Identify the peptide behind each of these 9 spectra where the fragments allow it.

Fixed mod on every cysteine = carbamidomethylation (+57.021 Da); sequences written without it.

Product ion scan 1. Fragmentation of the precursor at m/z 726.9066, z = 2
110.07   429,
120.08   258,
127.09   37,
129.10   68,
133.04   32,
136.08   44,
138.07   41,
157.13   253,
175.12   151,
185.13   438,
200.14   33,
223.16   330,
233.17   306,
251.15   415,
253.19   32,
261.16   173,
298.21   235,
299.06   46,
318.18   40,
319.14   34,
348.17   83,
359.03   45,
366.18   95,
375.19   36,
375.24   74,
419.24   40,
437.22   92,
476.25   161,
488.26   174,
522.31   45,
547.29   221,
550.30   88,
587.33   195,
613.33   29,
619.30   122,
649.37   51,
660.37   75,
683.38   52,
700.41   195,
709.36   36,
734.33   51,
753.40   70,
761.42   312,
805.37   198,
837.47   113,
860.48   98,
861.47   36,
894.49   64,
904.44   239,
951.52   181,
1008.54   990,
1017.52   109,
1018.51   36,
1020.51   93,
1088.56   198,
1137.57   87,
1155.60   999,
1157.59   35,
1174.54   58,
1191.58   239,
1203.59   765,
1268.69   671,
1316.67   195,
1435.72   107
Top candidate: AILFGGGHLVNAQR
Confidence in the match: 99%
Ion assignments:
175.12  y1+
488.26  y4+
587.33  y5+
700.41  y6+
837.47  y7+
419.24  y7++
894.49  y8+
951.52  y9+
1008.54  y10+
1155.60  y11+
1268.69  y12+
185.13  b2+
298.21  b3+
753.40  b8+
683.38  y6-NH3+
157.13  a2+
223.16  internal HL-CO
233.17  internal LF-CO
251.15  internal HL
261.16  internal LF
318.18  internal LFG
319.14  internal FGGG
110.07  H immonium
120.08  F immonium

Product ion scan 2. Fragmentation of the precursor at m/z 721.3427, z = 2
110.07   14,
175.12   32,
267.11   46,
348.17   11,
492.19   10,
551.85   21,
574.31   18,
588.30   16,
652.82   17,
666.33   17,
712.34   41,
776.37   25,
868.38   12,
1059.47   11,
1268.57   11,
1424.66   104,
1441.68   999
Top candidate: HEVKGDSDENRR
Confidence in the match: 90%
Ion assignments:
175.12  y1+
574.31  y4+
776.37  y6+
588.30  y10++
652.82  y11++
267.11  b2+
666.33  b6+
868.38  b8+
348.17  b3-H2O+
712.34  prec-H2O++
1441.68  prec+
110.07  H immonium

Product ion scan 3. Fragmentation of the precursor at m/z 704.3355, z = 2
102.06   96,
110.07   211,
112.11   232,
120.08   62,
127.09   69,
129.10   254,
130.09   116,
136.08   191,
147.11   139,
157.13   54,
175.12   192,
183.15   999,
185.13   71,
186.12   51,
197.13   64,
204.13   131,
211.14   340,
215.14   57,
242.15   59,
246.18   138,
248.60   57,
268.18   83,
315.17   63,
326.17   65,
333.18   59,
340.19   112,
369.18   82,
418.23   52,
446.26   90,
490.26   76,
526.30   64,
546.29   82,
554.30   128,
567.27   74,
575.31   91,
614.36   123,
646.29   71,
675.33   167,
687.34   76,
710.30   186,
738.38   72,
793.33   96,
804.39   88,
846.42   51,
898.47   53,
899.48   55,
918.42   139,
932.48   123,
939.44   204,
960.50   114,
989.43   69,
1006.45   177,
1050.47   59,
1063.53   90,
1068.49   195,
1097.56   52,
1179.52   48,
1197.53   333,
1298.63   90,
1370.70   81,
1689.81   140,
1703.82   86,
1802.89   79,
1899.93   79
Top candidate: LPEADDFSSEAVK
Confidence in the match: 70%
Ion assignments:
147.11  y1+
246.18  y2+
446.26  y4+
1068.49  y10+
1197.53  y11+
211.14  b2+
340.19  b3+
129.10  y1-H2O+
130.09  y1-NH3+
1050.47  y10-H2O+
1179.52  y11-H2O+
183.15  a2+
102.06  E immonium
120.08  F immonium

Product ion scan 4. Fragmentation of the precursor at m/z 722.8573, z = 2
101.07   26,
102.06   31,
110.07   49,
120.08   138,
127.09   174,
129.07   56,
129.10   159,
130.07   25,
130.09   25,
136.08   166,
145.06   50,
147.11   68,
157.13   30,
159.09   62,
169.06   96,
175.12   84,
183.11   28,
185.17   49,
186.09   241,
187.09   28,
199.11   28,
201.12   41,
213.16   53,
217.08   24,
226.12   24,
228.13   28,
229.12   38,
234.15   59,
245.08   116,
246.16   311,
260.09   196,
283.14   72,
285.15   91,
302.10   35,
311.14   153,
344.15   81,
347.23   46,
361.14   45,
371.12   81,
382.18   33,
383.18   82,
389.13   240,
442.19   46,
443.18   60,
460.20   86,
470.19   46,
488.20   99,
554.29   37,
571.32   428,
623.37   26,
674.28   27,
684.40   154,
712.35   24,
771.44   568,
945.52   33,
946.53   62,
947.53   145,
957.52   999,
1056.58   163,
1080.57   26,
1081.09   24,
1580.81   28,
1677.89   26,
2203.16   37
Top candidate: SGDEVWSLPLDAR
Confidence in the match: 99%
Ion assignments:
175.12  y1+
246.16  y2+
571.32  y5+
684.40  y6+
771.44  y7+
957.52  y8+
1056.58  y9+
145.06  b2+
260.09  b3+
389.13  b4+
488.20  b5+
674.28  b6+
554.29  y5-NH3+
371.12  b4-H2O+
470.19  b5-H2O+
361.14  a4+
460.20  a5+
183.11  internal SL-H2O
201.12  internal SL
217.08  internal DE-CO
229.12  internal EV
245.08  internal DE
302.10  internal GDE
344.15  internal DEV
102.06  E immonium
159.09  W immonium

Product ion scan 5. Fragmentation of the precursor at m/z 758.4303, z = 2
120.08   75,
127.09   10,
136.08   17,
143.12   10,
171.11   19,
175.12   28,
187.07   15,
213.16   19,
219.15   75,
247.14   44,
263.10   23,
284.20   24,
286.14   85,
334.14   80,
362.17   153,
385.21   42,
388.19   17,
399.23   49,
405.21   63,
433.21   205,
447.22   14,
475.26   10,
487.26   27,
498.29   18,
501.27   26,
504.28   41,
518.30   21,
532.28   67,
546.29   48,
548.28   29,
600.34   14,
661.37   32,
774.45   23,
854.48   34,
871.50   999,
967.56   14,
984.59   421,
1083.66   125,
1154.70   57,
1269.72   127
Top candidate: VFDAVLPLLNTSAR
Confidence in the match: 99%
Ion assignments:
175.12  y1+
548.28  y5+
661.37  y6+
774.45  y7+
871.50  y8+
984.59  y9+
1083.66  y10+
1154.70  y11+
1269.72  y12+
247.14  b2+
362.17  b3+
433.21  b4+
532.28  b5+
854.48  y8-NH3+
967.56  y9-NH3+
219.15  a2+
405.21  a4+
504.28  a5+
143.12  internal AV-CO
171.11  internal AV
187.07  internal DA
213.16  internal VL
263.10  internal FD
284.20  internal AVL
286.14  internal DAV
334.14  internal FDA
399.23  internal DAVL
120.08  F immonium

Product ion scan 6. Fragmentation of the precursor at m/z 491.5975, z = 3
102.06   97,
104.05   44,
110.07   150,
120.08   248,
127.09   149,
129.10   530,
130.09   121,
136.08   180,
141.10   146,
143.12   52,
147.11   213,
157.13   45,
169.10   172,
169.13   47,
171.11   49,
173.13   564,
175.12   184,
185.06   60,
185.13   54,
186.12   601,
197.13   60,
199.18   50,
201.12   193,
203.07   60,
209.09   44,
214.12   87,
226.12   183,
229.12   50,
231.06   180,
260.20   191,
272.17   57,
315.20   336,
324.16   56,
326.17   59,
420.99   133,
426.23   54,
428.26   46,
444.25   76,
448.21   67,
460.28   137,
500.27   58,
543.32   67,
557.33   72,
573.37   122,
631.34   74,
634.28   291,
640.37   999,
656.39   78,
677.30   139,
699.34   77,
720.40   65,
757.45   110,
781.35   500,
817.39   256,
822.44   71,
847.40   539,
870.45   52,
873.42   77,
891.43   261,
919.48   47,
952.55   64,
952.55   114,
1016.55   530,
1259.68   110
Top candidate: NVDKPAQM[Oxidation]LAELK
Confidence in the match: 99%
Ion assignments:
147.11  y1+
260.20  y2+
460.28  y4+
573.37  y5+
720.40  y6+
919.48  y8+
1016.55  y9+
1259.68  y11+
214.12  b2+
129.10  y1-H2O+
130.09  y1-NH3+
952.55  y9-CH4SO+
500.27  y9-NH3++
186.12  a2+
102.06  E immonium
104.05  M immonium

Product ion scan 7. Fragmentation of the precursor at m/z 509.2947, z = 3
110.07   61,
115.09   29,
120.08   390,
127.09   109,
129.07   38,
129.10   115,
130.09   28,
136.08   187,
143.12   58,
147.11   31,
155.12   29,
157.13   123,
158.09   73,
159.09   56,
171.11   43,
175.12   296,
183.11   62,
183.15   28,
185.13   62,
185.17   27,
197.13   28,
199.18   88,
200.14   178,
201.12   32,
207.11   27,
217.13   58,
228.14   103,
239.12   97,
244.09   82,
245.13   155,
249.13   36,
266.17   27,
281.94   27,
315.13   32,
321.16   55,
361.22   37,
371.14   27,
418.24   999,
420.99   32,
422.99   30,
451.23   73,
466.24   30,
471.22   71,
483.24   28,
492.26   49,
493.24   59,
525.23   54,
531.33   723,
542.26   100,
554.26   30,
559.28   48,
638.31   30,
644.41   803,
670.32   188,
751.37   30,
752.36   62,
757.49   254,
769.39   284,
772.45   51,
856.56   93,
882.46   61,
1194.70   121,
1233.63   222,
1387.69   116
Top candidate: NLDQAQVILLGVSR
Confidence in the match: 99%
Ion assignments:
175.12  y1+
361.22  y3+
418.24  y4+
531.33  y5+
266.17  y5++
644.41  y6+
757.49  y7+
856.56  y8+
228.14  b2+
471.22  b4+
542.26  b5+
670.32  b6+
769.39  b7+
882.46  b8+
158.09  y1-NH3+
245.13  y2-NH3+
525.23  b5-NH3+
751.37  b7-H2O+
752.36  b7-NH3+
200.14  a2+
143.12  internal LG-CO
171.11  internal LG
244.09  internal DQ
315.13  internal DQA

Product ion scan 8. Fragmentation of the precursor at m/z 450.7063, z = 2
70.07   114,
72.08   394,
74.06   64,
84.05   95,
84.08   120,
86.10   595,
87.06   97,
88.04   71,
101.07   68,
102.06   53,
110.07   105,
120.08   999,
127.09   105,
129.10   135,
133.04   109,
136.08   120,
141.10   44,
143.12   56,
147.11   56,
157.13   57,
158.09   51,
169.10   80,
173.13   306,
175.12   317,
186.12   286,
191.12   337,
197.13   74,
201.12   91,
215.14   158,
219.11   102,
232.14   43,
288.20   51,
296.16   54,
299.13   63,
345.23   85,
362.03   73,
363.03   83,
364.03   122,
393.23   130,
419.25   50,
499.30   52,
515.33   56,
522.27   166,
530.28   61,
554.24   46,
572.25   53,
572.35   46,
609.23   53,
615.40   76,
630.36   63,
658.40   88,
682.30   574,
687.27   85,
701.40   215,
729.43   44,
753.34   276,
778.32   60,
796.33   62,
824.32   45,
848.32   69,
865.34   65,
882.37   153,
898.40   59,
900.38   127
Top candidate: FACEFAR
Confidence in the match: 99%
Ion assignments:
175.12  y1+
393.23  y3+
522.27  y4+
682.30  y5+
753.34  y6+
219.11  b2+
158.09  y1-NH3+
191.12  a2+
84.05  E-H2O immonium
102.06  E immonium
120.08  F immonium
133.04  C(cam) immonium

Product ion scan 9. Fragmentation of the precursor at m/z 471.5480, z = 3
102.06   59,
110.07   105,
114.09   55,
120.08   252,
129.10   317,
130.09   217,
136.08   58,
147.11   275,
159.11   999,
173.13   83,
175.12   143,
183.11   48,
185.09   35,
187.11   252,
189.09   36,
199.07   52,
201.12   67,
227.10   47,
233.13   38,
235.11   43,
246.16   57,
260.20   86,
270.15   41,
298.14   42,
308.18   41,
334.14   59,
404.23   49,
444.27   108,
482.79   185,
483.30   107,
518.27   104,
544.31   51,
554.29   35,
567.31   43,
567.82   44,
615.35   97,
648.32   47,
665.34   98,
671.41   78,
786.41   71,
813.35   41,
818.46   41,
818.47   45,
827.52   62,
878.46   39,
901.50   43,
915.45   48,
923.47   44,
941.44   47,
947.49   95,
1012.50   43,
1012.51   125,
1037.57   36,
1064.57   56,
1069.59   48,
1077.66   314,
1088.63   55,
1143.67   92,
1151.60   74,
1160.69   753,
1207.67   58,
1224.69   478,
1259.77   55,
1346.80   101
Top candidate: LDDTSSEFNTQR
Confidence in the match: 90%
Ion assignments:
175.12  y1+
404.23  y3+
518.27  y4+
665.34  y5+
648.32  y5-NH3+
201.12  a2+
102.06  E immonium
120.08  F immonium

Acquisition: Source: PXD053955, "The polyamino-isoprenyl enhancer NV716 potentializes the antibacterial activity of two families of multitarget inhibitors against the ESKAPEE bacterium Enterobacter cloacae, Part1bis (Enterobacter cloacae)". The sample derives from Enterobacter cloacae. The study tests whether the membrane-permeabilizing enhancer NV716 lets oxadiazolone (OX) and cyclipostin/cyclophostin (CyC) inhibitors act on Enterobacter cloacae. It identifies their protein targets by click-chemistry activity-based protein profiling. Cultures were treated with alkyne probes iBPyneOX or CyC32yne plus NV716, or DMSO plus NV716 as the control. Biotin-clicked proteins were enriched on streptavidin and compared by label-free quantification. Cells treated overnight with probe plus NV716 were bead-lysed, clicked to desthiobiotin-PEG3-azide and enriched on streptavidin. Proteins ran briefly into a NuPAGE gel and were trypsin digested. LC-MS/MS ran on a Q Exactive Plus with HCD, label-free quantification. Digested with trypsin. For these measurements the instrument was Q Exactive Plus. Fragment m/z values are singly charged equivalents where a charge could be assigned, and as recorded otherwise.